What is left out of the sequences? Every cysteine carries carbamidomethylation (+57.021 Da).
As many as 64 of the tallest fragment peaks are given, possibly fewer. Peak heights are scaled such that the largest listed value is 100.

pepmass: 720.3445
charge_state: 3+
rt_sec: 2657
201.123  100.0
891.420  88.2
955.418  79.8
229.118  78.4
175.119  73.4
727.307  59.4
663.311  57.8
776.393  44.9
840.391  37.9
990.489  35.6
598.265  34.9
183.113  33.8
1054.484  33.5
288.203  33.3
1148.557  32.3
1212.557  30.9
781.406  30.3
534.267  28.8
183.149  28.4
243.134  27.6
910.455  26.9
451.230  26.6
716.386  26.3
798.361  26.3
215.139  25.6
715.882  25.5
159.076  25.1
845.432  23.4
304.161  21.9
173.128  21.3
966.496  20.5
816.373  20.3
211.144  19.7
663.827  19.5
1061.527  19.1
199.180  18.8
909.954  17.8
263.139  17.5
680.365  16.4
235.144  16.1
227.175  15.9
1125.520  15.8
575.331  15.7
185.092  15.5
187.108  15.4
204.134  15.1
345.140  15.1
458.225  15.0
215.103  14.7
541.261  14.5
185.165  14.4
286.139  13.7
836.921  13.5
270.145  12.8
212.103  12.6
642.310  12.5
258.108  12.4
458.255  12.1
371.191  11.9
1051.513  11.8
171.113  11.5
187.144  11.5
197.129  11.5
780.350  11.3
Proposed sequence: IDTGATTSSISAVDIEM(ox)FER (confidence 99%)
Modified residues: oxidation on M17
Molecular formula: C90H147N23O36S
Error: +0.8 ppm
Cleavages seen: 12 of 19
Protein: Lipoprotein (VSAL_II0788, B6ES57)
Organism: Aliivibrio salmonicida
Precursor neutral mass: 2158.012 Da
Order not shown by the fragments: I1-D2, T3-A5, T6-I10
Fragment matches: 159.076: internal-TG, 171.113: internal-AV, 175.119: y1, 187.108: internal-VD-CO, 201.123: a2, 215.103: internal-VD, 215.139: internal-IE-CO, 229.118: b2, 243.134: internal-IE, 286.139: internal-AVD, 304.161: y2, 345.140: internal-DTGA, 451.230: y3, 458.225: b5, 534.267: y4-CH4SO, 541.261: b6-H2O, 598.265: y4, 642.310: b7-H2O, 663.311: y5-CH4SO, 727.307: y5, 776.393: y6-CH4SO, 816.373: b9-H2O, 840.391: y6, 891.420: y7-CH4SO, 955.418: y7, 990.489: y8-CH4SO, 1054.484: y8, 1061.527: y9-CH4SO, 1125.520: y9, 1148.557: y10-CH4SO, 1212.557: y10

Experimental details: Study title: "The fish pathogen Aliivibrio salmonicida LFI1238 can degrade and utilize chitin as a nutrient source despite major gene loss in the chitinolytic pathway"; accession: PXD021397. Species sampled: Aliivibrio salmonicida LFI1238. Conditions of this sample: strain: LFI1238; medium: minimal medium with 1% beta-chitin as sole carbon source; time: mid-exponential phase. Proteolytic enzyme: trypsin. Fragmentation: HCD; instrument: Q Exactive.